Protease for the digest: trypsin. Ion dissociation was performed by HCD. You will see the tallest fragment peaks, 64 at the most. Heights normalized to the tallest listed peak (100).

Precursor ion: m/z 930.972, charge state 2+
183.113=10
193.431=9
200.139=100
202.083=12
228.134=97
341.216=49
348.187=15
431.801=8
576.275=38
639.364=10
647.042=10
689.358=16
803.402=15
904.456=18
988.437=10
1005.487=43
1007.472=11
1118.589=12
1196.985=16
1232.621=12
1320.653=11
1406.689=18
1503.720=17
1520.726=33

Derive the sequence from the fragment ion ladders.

From precursor m/z 930.972 and charge 2+, the neutral mass comes to 1859.929 Da.

y series, C-terminal end first, starting from the mass of water plus a proton (19.018):
y? 348.187: +329.169 = a gap (residues unknown)
y? 576.275: +228.088 = a gap that may be M + P, or N + N (this step gives no order)
y? 689.358: +113.083 = L/I
y? 803.402: +114.044 = N
y? 904.456: +101.054 = T
y? 1005.487: +101.031 = T
y? 1118.589: +113.102 = L/I
y? 1232.621: +114.032 = N
y? 1406.689: +174.068 = a mass that would fit S + S
y? 1520.726: +114.037 = N
Difference between MH+ and the last y ion: 340.21 = a gap (residues unknown)

b series from the N-terminal end, starting value H+ (1.007):
b2 228.134: +227.127 = a gap that may be A + R, or L/I + N, or Q + V (this step gives no order)
b3 341.216: +113.082 = L/I

Together the steps give <gap 227.127>LN<gap 174.068>NLTTNL<gap 228.088><gap 329.169>, with each open stretch written as its mass. Leu and Ile weigh the same, so both are written L.

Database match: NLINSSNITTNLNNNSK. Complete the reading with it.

NL accounts for the 227.127 gap (calc. 227.127).
SS accounts for the 174.068 gap (calc. 174.064).
NN accounts for the 228.088 gap (calc. 228.086).
NSK accounts for the 329.169 gap (calc. 329.170).
Whole peptide: calculated 1859.934 Da, measured 1859.929.

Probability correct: 99%
Labelled peaks:
200.139 → a(2)
202.083 → internal NS
228.134 → b(2)
341.216 → b(3)
348.187 → y(3)
576.275 → y(5)
689.358 → y(6)
803.402 → y(7)
904.456 → y(8)
1005.487 → y(9)
1118.589 → y(10)
1232.621 → y(11)
1406.689 → y(13)
1503.720 → y(14)-NH3
1520.726 → y(14)